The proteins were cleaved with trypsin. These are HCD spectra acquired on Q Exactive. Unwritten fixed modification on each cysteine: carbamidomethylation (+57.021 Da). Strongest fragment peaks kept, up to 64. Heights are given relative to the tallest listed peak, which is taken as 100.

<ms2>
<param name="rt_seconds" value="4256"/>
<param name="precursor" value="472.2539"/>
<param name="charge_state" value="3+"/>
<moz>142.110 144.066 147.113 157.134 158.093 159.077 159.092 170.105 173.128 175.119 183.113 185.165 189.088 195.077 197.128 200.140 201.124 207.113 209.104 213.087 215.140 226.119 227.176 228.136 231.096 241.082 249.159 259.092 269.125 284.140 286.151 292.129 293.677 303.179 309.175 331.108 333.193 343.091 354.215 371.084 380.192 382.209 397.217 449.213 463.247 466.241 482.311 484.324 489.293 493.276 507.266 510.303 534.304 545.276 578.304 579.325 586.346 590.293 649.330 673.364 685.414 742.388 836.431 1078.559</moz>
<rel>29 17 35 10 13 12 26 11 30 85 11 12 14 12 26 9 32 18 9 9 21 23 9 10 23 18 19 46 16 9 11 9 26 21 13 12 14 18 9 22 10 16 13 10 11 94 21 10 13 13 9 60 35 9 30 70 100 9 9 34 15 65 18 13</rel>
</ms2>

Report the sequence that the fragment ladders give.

Neutral mass 1413.740 Da (precursor m/z 472.2539, 3+).

y series from the C-terminal end, starting value H2O + H+ (19.018):
y1 175.119: +156.101 = R
y2 303.179: +128.060 = Q
y3 466.241: +163.062 = Y
y4 579.325: +113.084 = L/I
y5 742.388: +163.063 = Y
Remainder from the last y ion to MH+: 672.36 = an unresolved gap

Stepping through the b ions from the N-terminus, beginning from a proton (1.007):
b 397.217: +396.210 = an unresolved gap
b 510.303: +113.086 = L/I
b 673.364: +163.061 = Y
b 836.431: +163.067 = Y

These singly charged ions give only part of the sequence: <gap 396.210>LYYLYQR. I and L are not distinguished.

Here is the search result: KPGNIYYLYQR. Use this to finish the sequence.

Gap 396.210 -> KPGN (396.212)
Its calculated mass is 1413.740 Da, and the precursor gives 1413.740.

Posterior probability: 99%
Assigned peaks:
175.119: y1
303.179: y2
466.241: y3
579.325: y4
742.388: y5
397.217: b4
510.303: b5
673.364: b6
836.431: b7
158.093: y1-NH3
286.151: y2-NH3
449.213: y3-NH3
380.192: b4-NH3
493.276: b5-NH3
482.311: a5
269.125: int(PGN)
382.209: int(PGNI)